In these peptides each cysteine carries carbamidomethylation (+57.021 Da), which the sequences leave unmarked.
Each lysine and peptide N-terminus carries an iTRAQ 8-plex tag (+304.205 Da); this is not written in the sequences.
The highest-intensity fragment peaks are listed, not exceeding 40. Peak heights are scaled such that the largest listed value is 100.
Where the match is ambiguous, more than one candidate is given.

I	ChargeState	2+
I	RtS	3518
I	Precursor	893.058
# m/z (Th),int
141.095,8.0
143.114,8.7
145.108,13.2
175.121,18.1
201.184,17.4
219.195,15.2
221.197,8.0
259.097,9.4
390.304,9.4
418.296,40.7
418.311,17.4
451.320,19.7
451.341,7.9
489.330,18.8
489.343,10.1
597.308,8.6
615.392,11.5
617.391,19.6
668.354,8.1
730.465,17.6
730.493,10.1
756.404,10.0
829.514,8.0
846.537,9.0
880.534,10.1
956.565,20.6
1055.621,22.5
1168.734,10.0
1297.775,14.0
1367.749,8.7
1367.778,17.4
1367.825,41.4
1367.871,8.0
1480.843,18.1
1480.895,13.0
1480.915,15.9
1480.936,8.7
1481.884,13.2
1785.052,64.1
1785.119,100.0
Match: LAQLVQEAALVAVR
Confidence: strong, 90%
Modified residues: only the fixed ones
Calculated mass: 1784.0827 Da
Intensity explained: 26%
Bond coverage: 6 of 13
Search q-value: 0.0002
Neutral mass: 1784.101 Da
Order not shown by the fragments: Q6-V13
Peak annotations:
- y1, 175.121
- a1, 390.304
- b1, 418.296
- b2, 489.330
- b3, 617.391
- b4, 730.465
- y9, 956.565
- y10, 1055.621
- y13, 1367.778

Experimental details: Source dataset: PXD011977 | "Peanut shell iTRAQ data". Origin (species): Arachis hypogaea. Sample details: run type: fraction series; material: shell; extract: high-pH reversed-phase peptide fraction; itraq channels: mixed treatment conditions. Proteins were digested with trypsin. Tandem mass spectra were obtained on TripleTOF 5600.